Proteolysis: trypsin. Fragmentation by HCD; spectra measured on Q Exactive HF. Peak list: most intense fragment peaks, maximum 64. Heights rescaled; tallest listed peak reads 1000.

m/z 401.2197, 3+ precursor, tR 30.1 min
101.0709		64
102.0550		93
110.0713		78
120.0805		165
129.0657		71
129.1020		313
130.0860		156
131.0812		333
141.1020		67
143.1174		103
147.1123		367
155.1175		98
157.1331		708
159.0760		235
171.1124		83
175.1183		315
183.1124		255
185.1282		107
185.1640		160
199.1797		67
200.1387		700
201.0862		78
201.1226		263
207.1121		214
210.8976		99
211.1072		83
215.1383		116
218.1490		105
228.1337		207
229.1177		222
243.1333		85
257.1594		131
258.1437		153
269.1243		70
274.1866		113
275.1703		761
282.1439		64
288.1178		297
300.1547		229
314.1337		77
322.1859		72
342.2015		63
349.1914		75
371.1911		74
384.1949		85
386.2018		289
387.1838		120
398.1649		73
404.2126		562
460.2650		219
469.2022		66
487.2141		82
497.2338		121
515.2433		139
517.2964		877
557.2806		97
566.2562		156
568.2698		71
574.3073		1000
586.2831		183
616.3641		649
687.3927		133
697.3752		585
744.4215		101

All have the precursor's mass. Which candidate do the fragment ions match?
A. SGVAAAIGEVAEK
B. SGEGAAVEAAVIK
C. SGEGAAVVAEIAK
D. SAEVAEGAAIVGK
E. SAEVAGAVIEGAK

E: SAEVAGAVIEGAK.

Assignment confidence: secure, 99%
Interpreted peaks: 147.11 is y1, 218.15 is y2, 275.17 is y3, 404.21 is y4, 517.30 is y5, 616.36 is y6, 744.42 is y8, 159.08 is b2, 288.12 is b3, 387.18 is b4, 515.24 is b6, 586.28 is b7, 129.10 is y1-18, 130.09 is y1-17, 200.14 is y2-18, 201.12 is y2-17, 257.16 is y3-18, 258.14 is y3-17, 386.20 is y4-18, 497.23 is b6-18, 568.27 is b7-18, 131.08 is a2, 101.07 is int(AG-28), 129.07 is int(AG), 143.12 is int(VA-28), 171.11 is int(VA), 201.09 is int(AE), 211.11 is int(EV-18), 215.14 is int(IE-28), 228.13 is int(VAG), 229.12 is int(EV), 243.13 is int(IE), 282.14 is int(AEV-18), 300.15 is int(AEV), 342.20 is int(VIE), 371.19 is int(AEVA), 102.06 is imm E